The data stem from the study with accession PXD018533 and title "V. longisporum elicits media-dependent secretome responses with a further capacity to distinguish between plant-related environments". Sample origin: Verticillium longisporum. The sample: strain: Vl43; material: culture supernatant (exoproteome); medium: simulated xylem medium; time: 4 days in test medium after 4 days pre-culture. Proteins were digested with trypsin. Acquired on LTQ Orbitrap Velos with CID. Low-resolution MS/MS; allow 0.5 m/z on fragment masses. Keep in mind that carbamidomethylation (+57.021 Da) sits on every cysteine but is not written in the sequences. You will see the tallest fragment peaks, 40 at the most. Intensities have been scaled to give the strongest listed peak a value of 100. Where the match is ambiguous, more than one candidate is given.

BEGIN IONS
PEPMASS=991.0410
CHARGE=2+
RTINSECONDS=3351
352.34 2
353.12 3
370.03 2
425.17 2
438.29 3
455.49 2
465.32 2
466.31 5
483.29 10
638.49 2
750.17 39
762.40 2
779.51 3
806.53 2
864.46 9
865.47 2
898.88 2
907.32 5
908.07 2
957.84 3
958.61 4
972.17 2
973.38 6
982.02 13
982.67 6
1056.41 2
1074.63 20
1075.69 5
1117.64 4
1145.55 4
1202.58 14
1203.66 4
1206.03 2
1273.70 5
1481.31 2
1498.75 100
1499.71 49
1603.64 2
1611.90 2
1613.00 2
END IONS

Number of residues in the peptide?
The peptide has 20 residues.

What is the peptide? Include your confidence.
{"QGLAIPQAGAPLPELFSGSK": "very strong, 99%"}

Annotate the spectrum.
1498.75	y15
1499.71	y15 isotope
750.17	y15^2+
1074.63	y10
1202.58	y12
982.02	prec-H2O^2+
483.29	b5
864.46	y8
1273.70	y13
1075.69	y10 isotope
466.31	b5-NH3
1203.66	y12 isotope
1145.55	y11
1117.64	b12
779.51	b8
353.12	b4-NH3
465.32	b5-H2O
638.49	y6
1611.90	y16
762.40	b8-NH3
1613.00	y16 isotope
865.47	y8 isotope

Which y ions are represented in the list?
y6, y8, y10, y11, y12, y13, y15 and y16.

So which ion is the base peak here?
The peak at m/z 1498.75 belongs to y15, i.e. the last 15 residues (PQAGAPLPELFSGSK), charge 1+.

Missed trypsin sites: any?
No.

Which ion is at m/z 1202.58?
Identity of m/z 1202.58: y12 - the last 12 residues (GAPLPELFSGSK), charge 1+.